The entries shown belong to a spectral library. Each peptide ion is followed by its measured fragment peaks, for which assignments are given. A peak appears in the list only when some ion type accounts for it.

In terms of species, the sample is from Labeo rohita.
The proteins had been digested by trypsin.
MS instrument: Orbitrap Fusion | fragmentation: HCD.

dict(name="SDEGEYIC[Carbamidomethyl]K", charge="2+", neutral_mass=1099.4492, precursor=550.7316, peak_list=[(102.054,21,"imm E"),(129.101,45,"y1-H2O"),(130.085,15,"y1-NH3"),(136.075,100,"imm Y"),(147.111,43,"y1"),(175.070,35,"a2"),(203.065,43,"b2"),(307.142,61,"y2"),(420.224,18,"y3"),(583.289,21,"y4"),(769.349,51,"y6"),(898.396,29,"y7")])
Assignment confidence: almost certain, 99%